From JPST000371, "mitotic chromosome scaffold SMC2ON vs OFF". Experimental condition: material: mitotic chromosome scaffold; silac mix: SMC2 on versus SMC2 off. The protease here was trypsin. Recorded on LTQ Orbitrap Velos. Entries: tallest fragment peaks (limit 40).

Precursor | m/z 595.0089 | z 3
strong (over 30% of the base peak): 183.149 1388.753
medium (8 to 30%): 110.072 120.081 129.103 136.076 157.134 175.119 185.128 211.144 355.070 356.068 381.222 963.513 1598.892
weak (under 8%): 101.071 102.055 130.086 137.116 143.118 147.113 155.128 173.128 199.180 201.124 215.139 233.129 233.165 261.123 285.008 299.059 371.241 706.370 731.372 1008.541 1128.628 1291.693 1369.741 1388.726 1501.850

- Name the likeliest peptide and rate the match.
  ALPLPYFDHVK[+8.0142]LPEK[+8.0142]
Estimated confidence: 99%
Alternatives: nothing close

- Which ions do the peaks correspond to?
  102.055 is imm. E, 110.072 is imm. H, 120.081 is imm. F, 136.076 is imm. Y, 137.116 is y_1-H2O, 155.128 is y_1, 157.134 is a_2, 183.149 is LP-CO internal, 185.128 is b_2, 211.144 is LP internal, 233.129 is PY-CO internal, 261.123 is PY internal, 381.222 is y_3, 1128.628 is y_9, 1291.693 is y_10, 1388.753 is y_11, 1501.850 is y_12, 1598.892 is y_13

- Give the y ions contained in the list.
  y1, y3, y9, y10, y11, y12 and y13.